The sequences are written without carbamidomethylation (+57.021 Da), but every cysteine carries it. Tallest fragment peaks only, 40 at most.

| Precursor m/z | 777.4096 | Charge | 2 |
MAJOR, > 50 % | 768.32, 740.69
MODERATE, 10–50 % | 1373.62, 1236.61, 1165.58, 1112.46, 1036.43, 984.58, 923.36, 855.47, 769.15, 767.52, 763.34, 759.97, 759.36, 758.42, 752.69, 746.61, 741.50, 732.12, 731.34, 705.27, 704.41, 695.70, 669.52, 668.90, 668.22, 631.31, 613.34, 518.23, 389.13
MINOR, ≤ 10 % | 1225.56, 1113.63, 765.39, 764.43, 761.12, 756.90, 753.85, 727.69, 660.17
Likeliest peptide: LSQLQESHLEAHR(+6) (confidence 99%)
Molecular formula: C59[13C]6H106N22O22; Error: -0.4 ppm; Bonds covered: 9 of 12; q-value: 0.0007; Organism: Mus musculus; Measured neutral mass: 1552.805 Da; Residues the ladder does not order: L1-Q3, S7-H8
Matched peaks:
389.13,y3+
518.23,y4+
613.34,y5-H2O+ or y10++
631.31,y5+
855.47,y7+
923.36,b8+
984.58,y8+
1036.43,b9+
1112.46,y9+
1113.63,y9+ isotope
1165.58,b10+
1225.56,y10+
1236.61,b11+
1373.62,b12+

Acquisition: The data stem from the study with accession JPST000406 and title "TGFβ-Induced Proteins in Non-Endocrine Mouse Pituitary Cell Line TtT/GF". Sample: Mus musculus. Sample conditions: strain: TtT/GF; material: cultured cells; silac mix: vehicle (light) and SB431542 TGFβ receptor I inhibitor (heavy); fraction: fraction 14. Protease used: trypsin. Tandem mass spectra were obtained on LTQ Orbitrap. Fragment m/z values are accurate only to about 0.5.